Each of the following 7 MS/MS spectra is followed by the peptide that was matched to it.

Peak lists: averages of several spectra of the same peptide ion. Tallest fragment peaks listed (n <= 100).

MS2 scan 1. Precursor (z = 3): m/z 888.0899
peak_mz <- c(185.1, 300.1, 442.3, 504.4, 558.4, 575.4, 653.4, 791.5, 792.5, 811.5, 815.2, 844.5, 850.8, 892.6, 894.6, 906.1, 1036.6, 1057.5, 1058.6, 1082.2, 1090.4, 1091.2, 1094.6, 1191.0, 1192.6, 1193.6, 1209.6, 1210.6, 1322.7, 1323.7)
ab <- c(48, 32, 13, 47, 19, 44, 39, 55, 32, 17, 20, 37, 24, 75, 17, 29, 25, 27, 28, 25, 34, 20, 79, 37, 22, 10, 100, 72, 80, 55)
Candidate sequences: {"LAPDSGNQAGTTQVLDSDTSEANSRK": "90%"}
Modified residues: none
Stretches of unproven order: D4-S5, G6-V14, S17-D18, S20-E21, N23-K26
Identified fragments:
185.1	b2
504.4	y4
558.4	y5-NH3
575.4	y5
791.5	y7
792.5	y7 isotope
850.8	y25+++
892.6	y8
894.6	b10-NH3
1090.4	y21++
1094.6	y10
1191.0	y23++
1192.6	y11-NH3
1193.6	y11-NH3 isotope
1209.6	y11
1210.6	y11 isotope
1322.7	y12
1323.7	y12 isotope

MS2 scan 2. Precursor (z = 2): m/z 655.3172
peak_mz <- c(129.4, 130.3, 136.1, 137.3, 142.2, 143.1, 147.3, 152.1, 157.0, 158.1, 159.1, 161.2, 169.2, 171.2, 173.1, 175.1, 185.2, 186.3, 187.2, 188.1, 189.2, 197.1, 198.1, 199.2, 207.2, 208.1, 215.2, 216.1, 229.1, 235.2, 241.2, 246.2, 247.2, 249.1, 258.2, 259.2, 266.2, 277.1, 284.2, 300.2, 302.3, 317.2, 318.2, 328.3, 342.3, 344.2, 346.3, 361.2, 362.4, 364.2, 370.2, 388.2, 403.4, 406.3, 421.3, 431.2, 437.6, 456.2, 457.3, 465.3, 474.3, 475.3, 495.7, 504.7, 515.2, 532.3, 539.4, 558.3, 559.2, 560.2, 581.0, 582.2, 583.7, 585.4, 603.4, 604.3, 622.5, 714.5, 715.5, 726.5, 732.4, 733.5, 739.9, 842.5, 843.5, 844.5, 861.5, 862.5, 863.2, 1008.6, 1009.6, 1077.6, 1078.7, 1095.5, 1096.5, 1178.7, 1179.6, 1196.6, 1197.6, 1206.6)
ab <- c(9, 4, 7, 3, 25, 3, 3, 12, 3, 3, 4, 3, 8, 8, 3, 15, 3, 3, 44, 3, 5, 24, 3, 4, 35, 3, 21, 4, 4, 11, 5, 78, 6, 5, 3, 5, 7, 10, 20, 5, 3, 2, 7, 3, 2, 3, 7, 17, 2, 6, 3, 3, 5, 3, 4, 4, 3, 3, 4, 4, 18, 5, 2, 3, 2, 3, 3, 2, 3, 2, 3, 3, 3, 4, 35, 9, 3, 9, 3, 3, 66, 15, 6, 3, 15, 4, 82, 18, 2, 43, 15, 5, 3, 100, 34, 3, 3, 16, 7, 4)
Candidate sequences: {"LTSFEEEIDAR": "99%"}
Modified residues: none
Stretches of unproven order: none
Identified fragments:
175.1	y1
187.2	a2
197.1	b2-H2O
215.2	b2
246.2	y2
284.2	b3-H2O
302.3	b3
361.2	y3
362.4	y3 isotope
421.3	a4
457.3	y4-NH3
474.3	y4
475.3	y4 isotope
585.4	y5-H2O
603.4	y5
604.3	y5 isotope
714.5	y6-H2O
732.4	y6
733.5	y6 isotope
843.5	y7-H2O
861.5	y7
862.5	y7 isotope
1008.6	y8
1009.6	y8 isotope
1077.6	y9-H2O
1078.7	y9-H2O isotope
1095.5	y9
1096.5	y9 isotope
1196.6	y10
1197.6	y10 isotope

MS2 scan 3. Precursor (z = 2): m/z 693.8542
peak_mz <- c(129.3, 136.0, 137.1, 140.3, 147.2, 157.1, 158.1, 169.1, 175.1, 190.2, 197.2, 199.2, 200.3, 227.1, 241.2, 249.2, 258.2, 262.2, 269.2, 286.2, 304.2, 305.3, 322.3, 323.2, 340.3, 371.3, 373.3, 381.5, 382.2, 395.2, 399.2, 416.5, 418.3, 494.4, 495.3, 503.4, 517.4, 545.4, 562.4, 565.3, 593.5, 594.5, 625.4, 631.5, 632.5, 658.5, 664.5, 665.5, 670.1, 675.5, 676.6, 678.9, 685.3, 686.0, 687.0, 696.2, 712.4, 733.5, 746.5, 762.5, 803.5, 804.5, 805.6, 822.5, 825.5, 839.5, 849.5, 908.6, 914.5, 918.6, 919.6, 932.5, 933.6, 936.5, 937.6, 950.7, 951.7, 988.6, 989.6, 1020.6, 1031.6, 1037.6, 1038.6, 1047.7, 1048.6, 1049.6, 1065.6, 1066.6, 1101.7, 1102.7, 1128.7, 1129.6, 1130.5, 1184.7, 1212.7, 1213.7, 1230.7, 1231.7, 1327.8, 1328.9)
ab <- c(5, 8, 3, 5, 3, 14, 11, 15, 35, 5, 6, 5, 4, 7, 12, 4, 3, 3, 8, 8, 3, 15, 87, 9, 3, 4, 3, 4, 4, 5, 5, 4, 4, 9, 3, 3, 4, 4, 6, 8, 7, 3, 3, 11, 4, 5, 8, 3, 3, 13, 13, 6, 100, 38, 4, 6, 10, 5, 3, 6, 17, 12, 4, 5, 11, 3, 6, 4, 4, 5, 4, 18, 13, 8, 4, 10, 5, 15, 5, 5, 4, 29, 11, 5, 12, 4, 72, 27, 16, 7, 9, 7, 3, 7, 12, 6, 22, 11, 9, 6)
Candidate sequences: {"REIYLSSSEFR": "99%"}
Modified residues: none
Stretches of unproven order: none
Identified fragments:
157.1	y1-H2O
175.1	y1
258.2	a2
269.2	b2-NH3
286.2	b2
305.3	y2-NH3
322.3	y2
371.3	a3
382.2	b3-NH3
545.4	b4-NH3
562.4	b4
625.4	y5
658.5	b5-NH3
675.5	b5
685.3	precursor-H2O++
712.4	y6
762.5	b6
825.5	y7
849.5	b7
918.6	b8-H2O
936.5	b8
937.6	b8 isotope
988.6	y8
989.6	y8 isotope
1037.6	a9
1048.6	b9-NH3
1049.6	b9-NH3 isotope
1065.6	b9
1066.6	b9 isotope
1101.7	y9
1102.7	y9 isotope
1184.7	a10
1212.7	b10
1230.7	y10
1231.7	y10 isotope

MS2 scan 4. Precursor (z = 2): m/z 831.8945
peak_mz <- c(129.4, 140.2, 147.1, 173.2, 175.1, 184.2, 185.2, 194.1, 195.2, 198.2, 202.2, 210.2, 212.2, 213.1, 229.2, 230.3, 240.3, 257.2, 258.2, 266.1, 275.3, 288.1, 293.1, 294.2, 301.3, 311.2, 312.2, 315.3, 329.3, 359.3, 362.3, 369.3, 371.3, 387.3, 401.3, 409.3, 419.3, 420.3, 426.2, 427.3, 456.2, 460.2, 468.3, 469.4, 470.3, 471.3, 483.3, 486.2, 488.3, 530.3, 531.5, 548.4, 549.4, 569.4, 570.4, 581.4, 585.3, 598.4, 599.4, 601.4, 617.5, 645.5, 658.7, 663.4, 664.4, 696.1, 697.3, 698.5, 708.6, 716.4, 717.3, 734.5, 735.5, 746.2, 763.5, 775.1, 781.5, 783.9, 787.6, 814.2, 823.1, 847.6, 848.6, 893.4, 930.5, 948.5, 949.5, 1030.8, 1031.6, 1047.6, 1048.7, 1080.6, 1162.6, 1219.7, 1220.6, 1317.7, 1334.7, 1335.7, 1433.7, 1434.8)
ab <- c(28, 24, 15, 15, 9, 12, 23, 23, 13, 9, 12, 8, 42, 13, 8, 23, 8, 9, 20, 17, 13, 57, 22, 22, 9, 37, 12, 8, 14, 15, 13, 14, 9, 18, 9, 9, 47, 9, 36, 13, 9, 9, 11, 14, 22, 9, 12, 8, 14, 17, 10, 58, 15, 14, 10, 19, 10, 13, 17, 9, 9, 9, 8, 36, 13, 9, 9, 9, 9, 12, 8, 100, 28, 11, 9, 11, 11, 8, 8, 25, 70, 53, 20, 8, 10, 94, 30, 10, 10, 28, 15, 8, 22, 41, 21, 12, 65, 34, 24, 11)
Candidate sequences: {"QTVN[+0.9840]GDVTIADEGSQK": "99%"}
Modified residues: deamidation on N4
Stretches of unproven order: Q1-T2
Identified fragments:
147.1	y1
202.2	a2
212.2	b2-H2O
230.3	b2
275.3	y2
301.3	a3
311.2	b3-H2O
329.3	b3
362.3	y3
401.3	y4-H2O
419.3	y4
420.3	y4 isotope
426.2	b4-H2O
483.3	b5-H2O
530.3	y5-H2O
548.4	y5
549.4	y5 isotope
598.4	b6-H2O
599.4	b6-NH3
663.4	y6
664.4	y6 isotope
697.3	b7-H2O
716.4	y7-H2O
734.5	y7
735.5	y7 isotope
823.1	precursor-H2O++
847.6	y8
848.6	y8 isotope
930.5	y9-H2O
948.5	y9
949.5	y9 isotope
1047.6	y10
1048.7	y10 isotope
1162.6	y11
1219.7	y12
1220.6	y12 isotope
1334.7	y13
1335.7	y13 isotope
1433.7	y14
1434.8	y14 isotope

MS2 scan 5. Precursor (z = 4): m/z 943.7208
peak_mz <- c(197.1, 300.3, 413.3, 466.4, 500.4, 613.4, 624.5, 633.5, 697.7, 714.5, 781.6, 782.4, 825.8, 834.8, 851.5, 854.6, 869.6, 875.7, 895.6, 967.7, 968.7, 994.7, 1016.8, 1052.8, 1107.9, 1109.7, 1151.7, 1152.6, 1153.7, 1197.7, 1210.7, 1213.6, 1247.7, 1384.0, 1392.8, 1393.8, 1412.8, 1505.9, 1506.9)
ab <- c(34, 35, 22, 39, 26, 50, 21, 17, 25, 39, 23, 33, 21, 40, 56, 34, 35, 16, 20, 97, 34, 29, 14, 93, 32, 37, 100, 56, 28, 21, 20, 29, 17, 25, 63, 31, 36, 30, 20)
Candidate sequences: {"LTISEQQHTASSEQQVALDAELQLWNHTFGYVK": "90%"}
Modified residues: none
Stretches of unproven order: L1-A10, S11-E13, V16-A17, L18-E21, Q23-L24, W25-N26, G30-K33
Identified fragments:
300.3	a3
466.4	y4
613.4	y5
714.5	y6
781.6	y20-H2O+++
782.4	b7-H2O
851.5	y7
875.7	b16-H2O++
967.7	y16++
1052.8	y18++
1109.7	b10
1151.7	y9
1152.6	y9 isotope
1247.7	y10-NH3
1392.8	y11
1393.8	y11 isotope
1412.8	b13
1505.9	y12
1506.9	y12 isotope

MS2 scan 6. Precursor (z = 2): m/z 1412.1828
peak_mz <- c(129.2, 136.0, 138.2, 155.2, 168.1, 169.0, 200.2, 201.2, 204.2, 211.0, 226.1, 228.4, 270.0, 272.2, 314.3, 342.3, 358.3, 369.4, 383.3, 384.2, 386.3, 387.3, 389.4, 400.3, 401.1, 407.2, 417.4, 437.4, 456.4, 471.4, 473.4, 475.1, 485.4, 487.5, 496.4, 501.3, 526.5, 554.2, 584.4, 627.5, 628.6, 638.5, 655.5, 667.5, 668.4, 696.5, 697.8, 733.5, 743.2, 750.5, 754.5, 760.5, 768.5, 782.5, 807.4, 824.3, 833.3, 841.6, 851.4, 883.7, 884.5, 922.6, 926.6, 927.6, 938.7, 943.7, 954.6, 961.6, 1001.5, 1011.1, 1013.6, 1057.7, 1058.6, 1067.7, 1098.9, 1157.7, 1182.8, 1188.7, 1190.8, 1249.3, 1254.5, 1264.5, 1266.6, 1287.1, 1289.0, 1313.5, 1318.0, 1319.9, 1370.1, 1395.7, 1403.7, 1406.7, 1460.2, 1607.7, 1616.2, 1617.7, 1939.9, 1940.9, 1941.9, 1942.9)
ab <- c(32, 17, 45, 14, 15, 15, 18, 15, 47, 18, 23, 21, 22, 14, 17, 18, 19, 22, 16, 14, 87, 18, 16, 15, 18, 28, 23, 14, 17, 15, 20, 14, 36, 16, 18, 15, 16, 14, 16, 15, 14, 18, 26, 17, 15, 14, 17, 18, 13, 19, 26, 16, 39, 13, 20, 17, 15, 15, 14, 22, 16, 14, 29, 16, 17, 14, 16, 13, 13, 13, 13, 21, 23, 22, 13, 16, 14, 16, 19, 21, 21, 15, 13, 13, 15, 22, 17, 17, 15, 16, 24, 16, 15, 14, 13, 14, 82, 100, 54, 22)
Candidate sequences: {"PGHDFTLTASFGSVDASSYDALVVPGGR": "90%"}
Modified residues: none
Stretches of unproven order: P1-G2, H3-D4, L7-V14, D15-Y19, D20-L22, P25-R28
Identified fragments:
155.2	b2
386.3	y4
387.3	y4 isotope
407.2	b4
485.4	y5
554.2	b5
584.4	y6
655.5	b6
750.5	b7-H2O
768.5	b7 or y8
841.6	a8
851.4	b8-H2O
883.7	y9
884.5	y9 isotope
1406.7	y14

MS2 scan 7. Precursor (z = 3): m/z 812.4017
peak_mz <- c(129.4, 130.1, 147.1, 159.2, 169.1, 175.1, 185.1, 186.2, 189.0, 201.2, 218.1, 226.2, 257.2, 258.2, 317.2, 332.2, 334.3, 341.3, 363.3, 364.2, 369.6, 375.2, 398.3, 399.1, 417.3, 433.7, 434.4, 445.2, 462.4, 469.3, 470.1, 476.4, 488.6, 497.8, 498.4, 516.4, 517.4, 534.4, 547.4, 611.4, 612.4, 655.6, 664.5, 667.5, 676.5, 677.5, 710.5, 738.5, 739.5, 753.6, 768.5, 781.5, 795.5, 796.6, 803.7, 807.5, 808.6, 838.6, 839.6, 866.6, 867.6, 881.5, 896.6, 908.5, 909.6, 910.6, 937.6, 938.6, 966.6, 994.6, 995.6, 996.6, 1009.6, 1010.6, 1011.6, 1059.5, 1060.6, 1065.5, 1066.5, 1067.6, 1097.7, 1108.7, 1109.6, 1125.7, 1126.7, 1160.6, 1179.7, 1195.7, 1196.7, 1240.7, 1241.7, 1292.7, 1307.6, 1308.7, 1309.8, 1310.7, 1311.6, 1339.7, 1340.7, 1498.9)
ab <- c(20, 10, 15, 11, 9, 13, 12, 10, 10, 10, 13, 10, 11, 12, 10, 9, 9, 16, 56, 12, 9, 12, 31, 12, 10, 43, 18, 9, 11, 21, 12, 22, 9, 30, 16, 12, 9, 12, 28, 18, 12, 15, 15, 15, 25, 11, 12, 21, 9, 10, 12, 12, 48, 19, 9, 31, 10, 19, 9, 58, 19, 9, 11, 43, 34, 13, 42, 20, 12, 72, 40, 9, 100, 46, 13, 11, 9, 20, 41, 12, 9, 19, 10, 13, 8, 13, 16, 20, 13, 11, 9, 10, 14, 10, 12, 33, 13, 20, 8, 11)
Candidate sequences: {"LARPASAAGAAGMDSVTTMEAISEK": "99%"}
Modified residues: none
Stretches of unproven order: L1-R3, P4-A7, S23-E24
Identified fragments:
147.1	y1
258.2	y2-H2O
334.3	b7++
341.3	b3
363.3	y3
364.2	y3 isotope
398.3	b9++
433.7	b10++
469.3	b11++
476.4	y4
497.8	b12++
547.4	y5
664.5	b15++
667.5	b7
676.5	y6
677.5	y6 isotope
710.5	a8
738.5	b8
739.5	b8 isotope
795.5	b9
796.6	b9 isotope
807.5	y7
808.6	y7 isotope
838.6	a10
866.6	b10
867.6	b10 isotope
908.5	y8
937.6	b11
938.6	b11 isotope
994.6	b12
995.6	b12 isotope
1009.6	y9
1010.6	y9 isotope
1108.7	y10
1109.6	y10 isotope
1125.7	b13
1126.7	b13 isotope
1195.7	y11
1196.7	y11 isotope
1240.7	b14
1241.7	b14 isotope
1309.8	b15-H2O
1310.7	y12
1311.6	y12 isotope
1498.9	y14

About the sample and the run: In terms of species, the sample is from Zea mays. Fragmented using HCD. Fragment masses are of low resolution, good to about 0.5 m/z.